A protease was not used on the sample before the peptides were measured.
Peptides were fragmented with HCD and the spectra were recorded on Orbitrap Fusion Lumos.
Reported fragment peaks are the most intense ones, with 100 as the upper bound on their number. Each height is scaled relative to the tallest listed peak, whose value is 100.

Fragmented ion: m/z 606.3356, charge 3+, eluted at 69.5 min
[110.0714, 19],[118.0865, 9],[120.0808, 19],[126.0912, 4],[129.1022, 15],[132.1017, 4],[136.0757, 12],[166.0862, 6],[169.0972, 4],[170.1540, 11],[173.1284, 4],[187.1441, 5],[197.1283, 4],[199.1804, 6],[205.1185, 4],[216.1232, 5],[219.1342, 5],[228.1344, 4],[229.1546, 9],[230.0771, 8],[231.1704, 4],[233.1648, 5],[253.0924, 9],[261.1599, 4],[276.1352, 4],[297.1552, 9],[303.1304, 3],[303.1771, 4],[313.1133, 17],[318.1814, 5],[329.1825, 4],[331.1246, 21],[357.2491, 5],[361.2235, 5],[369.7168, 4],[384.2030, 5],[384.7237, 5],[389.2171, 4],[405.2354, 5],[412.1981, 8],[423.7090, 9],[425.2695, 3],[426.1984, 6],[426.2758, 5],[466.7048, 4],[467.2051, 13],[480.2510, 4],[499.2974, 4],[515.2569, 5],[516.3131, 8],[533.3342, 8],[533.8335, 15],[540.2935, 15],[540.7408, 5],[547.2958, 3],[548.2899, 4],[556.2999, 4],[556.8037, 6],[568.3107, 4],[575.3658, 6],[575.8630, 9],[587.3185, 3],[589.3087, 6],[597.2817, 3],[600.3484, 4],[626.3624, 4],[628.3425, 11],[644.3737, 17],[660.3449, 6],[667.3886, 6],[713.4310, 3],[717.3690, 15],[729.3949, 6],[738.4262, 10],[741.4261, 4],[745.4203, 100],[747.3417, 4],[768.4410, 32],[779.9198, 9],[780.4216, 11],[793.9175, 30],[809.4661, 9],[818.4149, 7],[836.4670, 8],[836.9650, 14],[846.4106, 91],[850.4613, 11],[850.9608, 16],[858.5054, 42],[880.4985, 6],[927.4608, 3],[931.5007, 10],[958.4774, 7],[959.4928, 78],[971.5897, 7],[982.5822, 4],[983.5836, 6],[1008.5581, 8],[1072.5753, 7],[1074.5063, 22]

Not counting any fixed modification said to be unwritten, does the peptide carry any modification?
The answer is no.

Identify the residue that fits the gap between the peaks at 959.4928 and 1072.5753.
The residue matching the gap of 113.0825 is leucine or isoleucine (L/I), residue mass 113.0841.

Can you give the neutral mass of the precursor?
The m/z less the proton mass (1.00728), all multiplied by 3, is 1815.985 Da.

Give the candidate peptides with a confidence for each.
VARFDAGELITQRELV
Estimated confidence: 0.99
Runners-up: none in contention

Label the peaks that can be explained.
y6 (745.4203) | b8 (846.4106) | b9 (959.4928) | y7 (858.5054) | b14 2+ (793.9175) | immonium F (120.0808) | y5 (644.3737) | b15 2+ isotope (850.9608) | b7 (717.3690) | b15 2+ (850.4613) | a9 (931.5007) | b8 2+ (423.7090) | y1 (118.0865) | y4 (516.3131) | y8 (971.5897) | b10 (1072.5753) | a8 (818.4149) | b5 (589.3087) | b6 (660.3449) | b13 2+ (729.3949) | internal TQRE (515.2569) | b9 2+ (480.2510) | y5-H2O (626.3624) | internal ITQR (499.2974) | y2 (231.1704) | b11 2+ (587.3185)
Probable co-eluting peptide: DNTLPAGWKPL [z=2] - y1 (132.1017) | y2 (229.1546) | b2 (230.0771) | b3 (331.1246) | y3 (357.2491) | y5 (600.3484) | y7 (768.4410)